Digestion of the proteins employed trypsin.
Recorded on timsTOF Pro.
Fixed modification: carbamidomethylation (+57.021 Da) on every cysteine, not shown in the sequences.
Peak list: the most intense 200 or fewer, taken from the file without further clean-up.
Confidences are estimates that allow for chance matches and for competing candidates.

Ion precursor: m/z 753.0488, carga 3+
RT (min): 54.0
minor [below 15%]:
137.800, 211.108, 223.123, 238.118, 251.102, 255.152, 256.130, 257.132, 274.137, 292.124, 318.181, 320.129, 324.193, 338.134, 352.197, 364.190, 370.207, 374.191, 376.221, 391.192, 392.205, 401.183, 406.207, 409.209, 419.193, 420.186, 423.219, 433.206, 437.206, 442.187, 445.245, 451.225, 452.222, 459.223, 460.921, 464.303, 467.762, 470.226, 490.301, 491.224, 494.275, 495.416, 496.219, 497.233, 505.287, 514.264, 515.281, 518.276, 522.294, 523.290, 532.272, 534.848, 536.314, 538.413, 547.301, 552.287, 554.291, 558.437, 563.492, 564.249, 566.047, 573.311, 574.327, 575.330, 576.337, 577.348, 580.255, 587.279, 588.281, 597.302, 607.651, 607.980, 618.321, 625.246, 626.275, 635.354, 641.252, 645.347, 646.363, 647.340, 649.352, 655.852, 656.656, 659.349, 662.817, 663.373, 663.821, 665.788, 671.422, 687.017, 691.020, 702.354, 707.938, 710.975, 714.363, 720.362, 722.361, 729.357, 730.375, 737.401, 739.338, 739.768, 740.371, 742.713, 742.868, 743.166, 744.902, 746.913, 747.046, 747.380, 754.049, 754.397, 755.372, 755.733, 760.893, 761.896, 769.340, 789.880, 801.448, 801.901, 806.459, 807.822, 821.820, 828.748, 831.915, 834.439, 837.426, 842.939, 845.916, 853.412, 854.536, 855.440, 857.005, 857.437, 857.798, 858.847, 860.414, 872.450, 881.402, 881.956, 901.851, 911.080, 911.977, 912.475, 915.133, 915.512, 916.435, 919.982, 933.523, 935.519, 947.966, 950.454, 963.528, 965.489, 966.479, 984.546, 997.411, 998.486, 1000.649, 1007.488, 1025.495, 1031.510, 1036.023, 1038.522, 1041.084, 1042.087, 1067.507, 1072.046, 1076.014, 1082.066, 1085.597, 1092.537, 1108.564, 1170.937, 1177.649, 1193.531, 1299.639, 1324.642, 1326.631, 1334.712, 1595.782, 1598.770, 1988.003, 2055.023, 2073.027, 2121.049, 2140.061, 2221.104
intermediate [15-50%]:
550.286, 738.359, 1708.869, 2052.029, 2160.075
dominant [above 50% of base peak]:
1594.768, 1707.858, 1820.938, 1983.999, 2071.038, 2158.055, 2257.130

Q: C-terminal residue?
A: Lysine [K].

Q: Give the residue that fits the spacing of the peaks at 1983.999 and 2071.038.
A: The residue mass of serine (S) is 87.032, which matches the gap of 87.039.

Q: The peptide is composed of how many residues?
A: Length: 19 residues.

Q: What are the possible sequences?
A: VSSYILNRPFDQVIEMMSK
Conf.: 0.99

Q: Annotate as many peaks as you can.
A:
251.10,int SY
256.13,b3-H2O
257.13,b3-H2O M+1
274.14,b3
338.13,int SSY
364.19,int SYI
409.21,a4
419.19,b4-H2O
437.21,b4
496.22,y4
522.29,a5
532.27,b5-H2O
550.29,b5
587.28,int PFDQV
588.28,int PFDQV M+1
662.82,y11 2+
663.37,b6
691.02,y17 3+
702.35,b12-NH3 2+
738.36,y6
747.05,prec-H2O 3+
747.38,prec-NH3 3+
837.43,y7
845.92,y14-NH3 2+
872.45,b15-H2O 2+
915.51,b8-H2O
933.52,b8
965.49,y8
1036.02,y17 2+
1177.65,b10
1324.64,y11
1594.77,y13
1595.78,y13 M+1
1707.86,y14
1708.87,y14 M+1
1820.94,y15
1984.00,y16
2071.04,y17
2140.06,y18-H2O
2158.06,y18
2257.13,prec